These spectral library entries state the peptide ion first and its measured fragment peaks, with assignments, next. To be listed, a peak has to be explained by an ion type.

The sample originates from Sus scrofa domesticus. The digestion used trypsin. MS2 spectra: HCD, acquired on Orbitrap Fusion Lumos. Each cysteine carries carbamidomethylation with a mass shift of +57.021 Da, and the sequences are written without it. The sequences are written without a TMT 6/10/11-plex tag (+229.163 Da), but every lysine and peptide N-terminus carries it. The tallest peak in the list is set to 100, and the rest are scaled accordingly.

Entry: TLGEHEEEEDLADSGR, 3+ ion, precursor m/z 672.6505
```text
(630.37, 100.0) b4
(319.17, 52.1) y3
(110.07, 50.8) immonium H
(602.37, 33.9) a4
(384.22, 33.7) b5 2+
(230.17, 29.4) intact tag
(501.32, 24.3) b3
(618.32, 23.0) y6
(448.74, 18.0) b6 2+
(175.12, 15.6) y1
(331.22, 12.6) b1
(505.24, 10.3) y5
(444.30, 9.9) b2
(862.39, 9.4) y8
(158.09, 8.8) y1-NH3
(513.26, 8.6) b7 2+
(733.35, 8.5) y7
(241.08, 8.0) internal EE-H2O
(991.43, 7.3) y9
(767.42, 6.9) b5
(1120.47, 6.4) y10
(267.11, 6.1) internal EH
(302.15, 5.8) y3-NH3
(434.20, 5.6) y4
(249.10, 5.2) internal EH-H2O
(739.43, 5.1) a5
(375.21, 4.5) b5-H2O 2+
(215.11, 4.4) y2-NH3
(699.81, 4.0) b10 2+
(259.09, 3.6) internal EE
(1102.46, 3.6) y10-H2O
(1249.51, 3.5) y11
```
P(correct): 0.99

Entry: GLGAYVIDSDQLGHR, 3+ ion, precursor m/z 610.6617
```text
(528.33, 100.0) b4
(691.40, 84.9) b5
(663.40, 34.6) a5
(230.17, 33.6) intact tag
(136.08, 31.5) immonium Y
(457.30, 28.7) b3
(927.43, 28.6) y8
(500.34, 27.4) a4
(812.40, 23.8) y7
(790.47, 22.4) b6
(175.12, 21.5) y1
(1040.51, 15.6) y9
(369.20, 12.7) y3
(110.07, 12.6) immonium H
(400.28, 10.0) b2
(482.28, 9.5) y4
(762.47, 7.3) a6
(725.37, 6.8) y6
(593.31, 6.5) y5-NH3
(352.17, 6.5) y3-NH3
(195.09, 6.3) internal GH
(287.19, 5.6) b1
(372.28, 5.4) a2
(295.15, 4.6) y2-NH3
(158.09, 3.8) y1-NH3
(229.12, 3.8) internal ID
(312.18, 3.7) y2
(910.40, 3.6) y8-NH3
```
P(correct): 0.99

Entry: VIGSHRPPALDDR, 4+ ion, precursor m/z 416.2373
```text
(230.17, 100.0) intact tag
(329.24, 83.1) b1
(290.15, 80.9) y2
(175.12, 63.1) y1
(301.24, 46.5) a1
(499.34, 28.6) b3
(110.07, 25.9) immonium H
(405.17, 20.9) y3
(442.32, 17.8) b2
(783.40, 17.8) y7
(586.38, 15.5) b4
(440.27, 15.1) b6 2+
(273.12, 14.4) y2-NH3
(158.09, 14.0) y1-NH3
(431.76, 12.5) b6-NH3 2+
(518.26, 10.8) y4
(326.20, 10.5) b7 3+
(589.29, 9.7) y5
(294.17, 8.6) internal HR
(686.34, 8.2) y6
(558.38, 7.6) a4
(293.85, 7.5) b6 3+
(438.22, 6.8) internal GSHR
(494.26, 6.7) internal PPALD
(388.15, 5.4) y3-NH3
(112.09, 5.4) immonium R-NH3
```
P(correct): 0.99

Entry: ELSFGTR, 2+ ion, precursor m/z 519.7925
```text
(230.17, 100.0) intact tag
(559.33, 73.5) b3
(175.12, 61.3) y1
(359.21, 49.0) b1
(680.37, 43.2) y6
(763.42, 37.4) b5
(472.30, 34.5) b2
(120.08, 30.4) immonium F
(158.09, 29.3) y1-NH3
(706.40, 22.5) b4
(331.22, 21.9) a1
(541.32, 21.1) b3-H2O
(316.16, 18.1) y3-NH3
(567.29, 14.9) y5
(678.40, 14.7) a4
(463.23, 14.4) y4-NH3
(444.30, 12.2) a2
(259.14, 12.1) y2-NH3
(531.33, 10.7) a3
(688.39, 9.4) b4-H2O
(480.26, 9.2) y4
```
P(correct): 0.99

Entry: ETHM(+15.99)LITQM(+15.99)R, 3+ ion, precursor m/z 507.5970
```text
(230.17, 100.0) intact tag
(110.07, 55.9) immonium H
(299.16, 53.7) b3 2+
(487.26, 38.7) y4-CH4SO
(460.26, 32.1) b2
(600.35, 27.4) y5-CH4SO
(597.32, 23.6) b3
(713.43, 22.8) y6-CH4SO
(372.68, 20.3) b4 2+
(175.12, 20.2) y1
(359.21, 17.9) b1
(569.32, 10.5) a3
(442.25, 7.6) b2-H2O
(551.26, 7.4) y4
```
P(correct): 0.99